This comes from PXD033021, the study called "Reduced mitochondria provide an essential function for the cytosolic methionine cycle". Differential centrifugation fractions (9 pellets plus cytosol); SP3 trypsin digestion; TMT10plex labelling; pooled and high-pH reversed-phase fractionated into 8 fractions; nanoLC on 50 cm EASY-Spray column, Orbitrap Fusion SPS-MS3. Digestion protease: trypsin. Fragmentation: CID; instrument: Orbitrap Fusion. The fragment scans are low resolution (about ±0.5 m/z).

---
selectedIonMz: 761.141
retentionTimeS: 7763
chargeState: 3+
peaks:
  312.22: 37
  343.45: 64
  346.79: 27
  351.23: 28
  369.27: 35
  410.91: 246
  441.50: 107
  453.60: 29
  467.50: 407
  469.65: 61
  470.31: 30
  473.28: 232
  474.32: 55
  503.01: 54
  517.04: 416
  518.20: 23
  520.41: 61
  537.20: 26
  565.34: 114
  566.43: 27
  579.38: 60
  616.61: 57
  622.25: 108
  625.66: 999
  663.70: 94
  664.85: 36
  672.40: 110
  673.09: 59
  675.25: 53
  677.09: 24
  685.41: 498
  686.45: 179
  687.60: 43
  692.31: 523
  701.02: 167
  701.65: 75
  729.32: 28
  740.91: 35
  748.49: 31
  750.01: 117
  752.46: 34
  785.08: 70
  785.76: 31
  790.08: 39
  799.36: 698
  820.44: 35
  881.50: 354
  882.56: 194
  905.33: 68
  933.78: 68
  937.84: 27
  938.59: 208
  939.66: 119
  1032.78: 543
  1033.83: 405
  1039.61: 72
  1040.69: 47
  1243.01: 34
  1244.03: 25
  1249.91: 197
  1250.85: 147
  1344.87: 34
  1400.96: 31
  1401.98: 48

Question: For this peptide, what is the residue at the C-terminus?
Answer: Lysine, i.e. K.

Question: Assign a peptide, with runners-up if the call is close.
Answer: [TMT6plex]-HLVLQLVPLTGPVPDPK[TMT6plex]
Assignment confidence: near certain

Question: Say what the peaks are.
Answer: y4++ = 343.45, b4++ = 346.79, b5++ = 410.91, y6++ = 441.50, b6++ = 467.50, y2 = 473.28, y2 M+1 = 474.32, b7++ = 517.04, y8++ = 520.41, b8++ = 565.34, b3 = 579.38, b9++ = 622.25, y10++ = 625.66, b10-H2O++ = 663.70, b10++ = 672.40, y4 = 685.41, y4 M+1 = 686.45, b4 or b11-H2O++ = 692.31, b11++ = 701.02, b13++ = 799.36, b5 = 820.44, y6 = 881.50, y6 M+1 = 882.56, b15++ = 905.33, b6 = 933.78, y7 = 938.59, y7 M+1 = 939.66, b7 = 1032.78, b7 M+1 = 1033.83, y8 = 1039.61, y8 M+1 = 1040.69, b9 = 1243.01, b9 M+1 = 1244.03, y10 = 1249.91, y10 M+1 = 1250.85, b11 = 1400.96

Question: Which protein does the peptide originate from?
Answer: Dead deah box helicase (PAPYR_3135, A0ABQ8UQE9), residues 1613 to 1629.

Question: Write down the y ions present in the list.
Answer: y2, y4, y6, y7, y8 and y10.

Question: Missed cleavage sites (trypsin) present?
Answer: Missed cleavages: none.